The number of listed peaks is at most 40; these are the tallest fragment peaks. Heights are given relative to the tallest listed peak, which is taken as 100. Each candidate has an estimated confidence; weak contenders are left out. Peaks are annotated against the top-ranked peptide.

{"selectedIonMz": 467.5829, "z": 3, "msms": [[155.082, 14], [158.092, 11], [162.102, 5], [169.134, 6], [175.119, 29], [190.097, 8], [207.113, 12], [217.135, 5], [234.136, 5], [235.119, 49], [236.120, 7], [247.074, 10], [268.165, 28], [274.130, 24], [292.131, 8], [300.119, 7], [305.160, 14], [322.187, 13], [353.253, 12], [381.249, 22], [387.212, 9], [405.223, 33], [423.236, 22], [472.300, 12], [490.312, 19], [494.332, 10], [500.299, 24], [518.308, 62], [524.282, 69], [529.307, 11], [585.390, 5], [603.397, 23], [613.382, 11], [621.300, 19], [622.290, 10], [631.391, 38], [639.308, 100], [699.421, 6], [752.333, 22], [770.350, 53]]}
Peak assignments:
175.119: y1
322.187: y2
423.236: y3
524.282: y4
639.308: y5
770.350: y6
235.119: b2
405.223: b4
518.308: b5
631.391: b6
158.092: y1-NH3
305.160: y2-NH3
621.300: y5-H2O
752.333: y6-H2O
274.130: b3-H2O
387.212: b4-H2O
500.299: b5-H2O
613.382: b6-H2O
490.312: a5
603.397: a6
155.082: internal PG
247.074: internal MD
268.165: internal PGL
381.249: internal PGLL
494.332: internal PGLLL
236.120: b2 iso1
Proposed sequence: HPGLLLMDTTFR
Assignment confidence: confident
Not ruled out: n/a
Mods: none; Theoretical neutral mass: 1399.7282 Da; Precursor mass error: -1.0 ppm; Cleavages seen: 9 of 11; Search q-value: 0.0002; Protein: Pyruvate carboxylase, mitochondrial (PC, P11498); Location: 560-571; Precursor neutral mass: 1399.727 Da; Termini: one end was not made by the enzyme; Residues whose order the peaks leave open: H1-P2, G3-L4

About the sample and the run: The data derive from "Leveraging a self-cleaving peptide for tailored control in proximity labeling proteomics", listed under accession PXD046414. The origin of the sample is Homo sapiens. Conditions of this sample: material: cells; extract: streptavidin pull-down of biotinylated proteins. Protein digestion was performed with trypsin. The instrument used was Q Exactive HF. Note that fragments of known charge are reported as if singly charged.